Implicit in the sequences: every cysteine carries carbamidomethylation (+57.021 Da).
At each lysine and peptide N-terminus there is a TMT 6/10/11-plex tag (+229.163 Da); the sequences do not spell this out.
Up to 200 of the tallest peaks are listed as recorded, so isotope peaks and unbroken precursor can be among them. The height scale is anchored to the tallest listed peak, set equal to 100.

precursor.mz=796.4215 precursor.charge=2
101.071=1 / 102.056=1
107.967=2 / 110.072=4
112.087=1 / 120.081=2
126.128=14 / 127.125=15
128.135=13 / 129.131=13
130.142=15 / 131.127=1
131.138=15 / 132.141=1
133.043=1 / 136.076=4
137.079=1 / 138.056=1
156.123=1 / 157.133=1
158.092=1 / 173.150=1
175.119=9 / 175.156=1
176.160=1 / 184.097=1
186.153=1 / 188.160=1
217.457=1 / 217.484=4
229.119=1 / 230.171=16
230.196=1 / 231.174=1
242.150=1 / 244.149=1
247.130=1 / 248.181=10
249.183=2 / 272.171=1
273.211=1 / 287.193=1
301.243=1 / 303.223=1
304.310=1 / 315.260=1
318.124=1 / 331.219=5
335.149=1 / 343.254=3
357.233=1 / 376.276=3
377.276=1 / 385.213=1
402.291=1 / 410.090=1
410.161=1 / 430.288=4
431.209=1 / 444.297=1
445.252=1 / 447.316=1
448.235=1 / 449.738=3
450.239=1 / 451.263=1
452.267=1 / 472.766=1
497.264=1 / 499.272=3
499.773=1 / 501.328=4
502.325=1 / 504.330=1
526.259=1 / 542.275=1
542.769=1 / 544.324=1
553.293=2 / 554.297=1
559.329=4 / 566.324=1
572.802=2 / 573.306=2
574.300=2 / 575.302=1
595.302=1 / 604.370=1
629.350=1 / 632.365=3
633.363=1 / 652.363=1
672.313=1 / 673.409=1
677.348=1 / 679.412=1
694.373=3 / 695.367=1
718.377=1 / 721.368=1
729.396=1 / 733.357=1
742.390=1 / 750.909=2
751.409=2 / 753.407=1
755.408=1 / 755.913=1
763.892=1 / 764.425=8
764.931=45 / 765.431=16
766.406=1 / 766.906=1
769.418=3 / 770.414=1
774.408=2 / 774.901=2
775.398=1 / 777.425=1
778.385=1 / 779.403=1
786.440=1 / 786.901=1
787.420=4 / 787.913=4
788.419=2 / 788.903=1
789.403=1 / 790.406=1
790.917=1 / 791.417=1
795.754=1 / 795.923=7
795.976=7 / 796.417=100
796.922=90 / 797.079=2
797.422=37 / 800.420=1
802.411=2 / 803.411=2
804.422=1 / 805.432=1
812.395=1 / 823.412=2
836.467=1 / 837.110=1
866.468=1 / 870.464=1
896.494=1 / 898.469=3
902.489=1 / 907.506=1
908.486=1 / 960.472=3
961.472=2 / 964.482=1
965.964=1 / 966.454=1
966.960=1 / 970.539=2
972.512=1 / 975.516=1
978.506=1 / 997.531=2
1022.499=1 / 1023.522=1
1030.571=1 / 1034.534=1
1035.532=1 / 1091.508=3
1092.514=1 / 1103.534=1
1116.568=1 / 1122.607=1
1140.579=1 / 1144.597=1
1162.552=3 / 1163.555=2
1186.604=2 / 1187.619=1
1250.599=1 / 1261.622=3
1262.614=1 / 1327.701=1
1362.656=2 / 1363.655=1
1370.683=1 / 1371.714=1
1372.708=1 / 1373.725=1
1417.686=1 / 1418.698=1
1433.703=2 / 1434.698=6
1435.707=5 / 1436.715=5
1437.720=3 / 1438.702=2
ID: TVAMHEVFLCR
P(correct): 99%
Monoisotopic mass: 1590.8213 Da
Cleavages seen: 10 of 10
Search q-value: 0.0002
Organism: Rattus norvegicus
Observed mass: 1590.828 Da
Residues whose order the peaks leave open: none
Labelled peaks: y1 175.119; y2 335.149; y3 448.235; y4 595.302; y5 694.373; y6 823.412; y7 960.472; y8 1091.508; y9 1162.552; y10 1261.622; b1 331.219; b2 430.288; b3 501.328; b4 632.365; b5 769.418; b5²⁺ 385.213; b6 898.469; b6²⁺ 449.738; b7 997.531; b7²⁺ 499.272; b8 1144.597; b8²⁺ 572.802; b9²⁺ 629.350; y1-NH3 158.092; y2-NH3 318.124; y3-NH3 431.209; y5-NH3 677.348; b5-H2O 751.409; a1 303.223; a2 402.291; a4 604.370; parent-H2O²⁺ 787.420; parent-NH3²⁺ 787.913; parent²⁺ 796.417; imm E 102.056; imm H 110.072; imm R-NH3 112.087; imm F 120.081; imm C(cam) 133.043; cleaved tag 230.171; tag reporter 126.128; tag reporter 127.125; tag reporter 128.135; tag reporter 129.131; tag reporter 130.142; tag reporter 131.138; tag reporter isotope 132.141; cleaved tag isotope 231.174; b6²⁺ isotope 450.239; b7²⁺ isotope 499.773; b8²⁺ isotope 573.306; b5 isotope 770.414; parent-NH3²⁺ isotope 788.419; parent²⁺ isotope 796.922; parent²⁺ 2nd isotope 797.422; y7 isotope 961.472; y8 isotope 1092.514; y9 isotope 1163.555; y10 isotope 1262.614

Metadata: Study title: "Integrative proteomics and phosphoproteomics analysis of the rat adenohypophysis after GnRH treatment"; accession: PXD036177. The biological source of the sample is Rattus norvegicus. Recorded for this sample: material: adenohypophysis; multiplexed conditions: negative control and GnRH (gonadorelin) treated. Enzyme: trypsin. Precursors were fragmented using HCD; instrument: Q Exactive HF.